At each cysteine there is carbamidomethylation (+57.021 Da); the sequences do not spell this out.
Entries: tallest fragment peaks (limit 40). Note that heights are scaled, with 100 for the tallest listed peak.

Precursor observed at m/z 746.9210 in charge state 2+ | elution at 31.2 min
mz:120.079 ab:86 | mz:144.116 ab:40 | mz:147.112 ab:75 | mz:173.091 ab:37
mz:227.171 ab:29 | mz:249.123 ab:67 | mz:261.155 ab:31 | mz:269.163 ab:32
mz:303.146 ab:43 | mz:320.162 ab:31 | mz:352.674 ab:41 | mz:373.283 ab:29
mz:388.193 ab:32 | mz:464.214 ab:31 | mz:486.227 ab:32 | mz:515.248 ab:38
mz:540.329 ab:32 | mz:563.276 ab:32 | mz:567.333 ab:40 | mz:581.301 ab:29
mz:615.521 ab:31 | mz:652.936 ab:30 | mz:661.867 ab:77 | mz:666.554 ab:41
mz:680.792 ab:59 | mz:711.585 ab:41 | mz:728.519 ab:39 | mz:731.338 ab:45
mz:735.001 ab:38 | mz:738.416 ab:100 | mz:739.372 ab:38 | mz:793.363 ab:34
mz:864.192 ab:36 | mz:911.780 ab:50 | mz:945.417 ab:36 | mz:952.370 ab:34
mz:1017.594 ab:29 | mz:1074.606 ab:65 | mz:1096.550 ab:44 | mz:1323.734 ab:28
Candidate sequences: {"VAFTGSTEVGK(+43.01)LIK": "55%", "VAFTGSTEVGKLIK(+43.01)": "25%", "another sequence or form": "20%"}
Protein: Aldehyde dehydrogenase 1A1 (ALDH1A1, P00352) | Location: 242-255
Fragment matches (top candidate):
738.416,parent-NH3++
120.079,Imm-F
661.867,y12++
147.112,y1+
1074.606,y10+
793.363,b8+
563.276,b6+
373.283,y3+
1017.594,y9+

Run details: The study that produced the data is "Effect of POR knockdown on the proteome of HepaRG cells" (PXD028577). The sample was obtained from Homo sapiens. Conditions of this sample: strain: HepaRG; material: differentiated HepaRG cells; genotype: vector control. Cleaved with trypsin. Instrument = 6550 iFunnel Q-TOF LC/MS.